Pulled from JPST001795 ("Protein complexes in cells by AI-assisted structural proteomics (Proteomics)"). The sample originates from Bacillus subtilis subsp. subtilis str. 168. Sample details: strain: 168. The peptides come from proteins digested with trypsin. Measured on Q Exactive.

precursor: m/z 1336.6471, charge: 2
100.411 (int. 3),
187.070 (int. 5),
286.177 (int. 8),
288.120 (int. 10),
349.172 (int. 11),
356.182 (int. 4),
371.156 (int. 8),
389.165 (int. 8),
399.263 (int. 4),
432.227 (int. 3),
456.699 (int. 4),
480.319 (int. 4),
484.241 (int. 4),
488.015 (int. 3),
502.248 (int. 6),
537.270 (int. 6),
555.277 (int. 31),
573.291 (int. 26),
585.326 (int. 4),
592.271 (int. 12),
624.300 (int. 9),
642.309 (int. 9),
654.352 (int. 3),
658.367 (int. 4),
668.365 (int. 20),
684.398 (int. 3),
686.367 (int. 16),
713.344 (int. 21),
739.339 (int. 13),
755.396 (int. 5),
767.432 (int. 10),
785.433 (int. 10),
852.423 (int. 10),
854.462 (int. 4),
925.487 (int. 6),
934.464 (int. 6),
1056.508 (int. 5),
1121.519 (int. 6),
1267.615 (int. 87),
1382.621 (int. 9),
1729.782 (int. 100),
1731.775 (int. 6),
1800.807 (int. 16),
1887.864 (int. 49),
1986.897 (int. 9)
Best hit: TGETLALVSAPSYDPNGFIFGWSDK [99%]
Modifications: none | Chemical formula: C123H178N28O39 | Precursor mass error: -0.4 ppm | Explained intensity: 82% | Bonds covered: 15 of 24 | Protein: Penicillin-binding protein 3 (pbpC, P42971) | Organism: Bacillus subtilis | Precursor neutral mass: 2671.280 Da
Marked peaks: internal GE at 187.070, internal TLA at 286.177, b3 at 288.120, y3 at 349.172, b4-H2O at 371.156, b4 at 389.165, b5-H2O at 484.241, b5 at 502.248, b6-H2O at 555.277, b6 at 573.291, y5 at 592.271, b7-H2O at 668.365, b7 at 686.367, y6 at 739.339, b8-H2O at 767.432, b8 at 785.433, y7 at 852.423, b9-H2O at 854.462, b10-H2O at 925.487, y9 at 1056.508, y11 at 1267.615, y12 at 1382.621, y15 at 1729.782, y16 at 1800.807, y17 at 1887.864, y18 at 1986.897